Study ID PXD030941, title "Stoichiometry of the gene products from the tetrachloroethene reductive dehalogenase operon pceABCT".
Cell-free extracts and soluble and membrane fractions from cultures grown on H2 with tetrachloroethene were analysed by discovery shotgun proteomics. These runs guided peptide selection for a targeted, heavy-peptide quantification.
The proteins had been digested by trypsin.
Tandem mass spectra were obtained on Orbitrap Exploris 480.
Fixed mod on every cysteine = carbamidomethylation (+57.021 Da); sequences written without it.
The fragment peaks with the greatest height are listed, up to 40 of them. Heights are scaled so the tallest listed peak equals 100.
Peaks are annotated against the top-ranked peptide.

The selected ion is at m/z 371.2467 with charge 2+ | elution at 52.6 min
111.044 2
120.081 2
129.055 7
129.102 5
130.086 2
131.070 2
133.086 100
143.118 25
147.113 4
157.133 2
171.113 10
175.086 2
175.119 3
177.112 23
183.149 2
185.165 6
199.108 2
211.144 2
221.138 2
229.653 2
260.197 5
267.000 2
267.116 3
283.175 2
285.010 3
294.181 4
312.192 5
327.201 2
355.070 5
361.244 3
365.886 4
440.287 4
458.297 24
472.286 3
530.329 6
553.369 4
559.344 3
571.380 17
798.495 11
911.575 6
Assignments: 147.113 y(1) +K | 260.197 y(2) +I | 361.244 y(3) +T | 458.297 y(4) +P | 229.653 y(4)++ | 571.380 y(5) +L | 171.113 b(2) +AV | 129.102 y(1)-H2O | 130.086 y(1)-NH3 | 440.287 y(4)-H2O | 221.138 y(4)-NH3++ | 553.369 y(5)-H2O | 143.118 a(2) | 294.181 internal-LPT-H2O | 312.192 internal-LPT
Match: AVLPTIK
Estimated confidence: 0.99
Other candidates: nothing close
Elemental formula: C35H64N8O9; Monoisotopic mass: 740.4796 Da; Bond coverage: 5 of 6; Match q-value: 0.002; Order taken from the database: A1-V2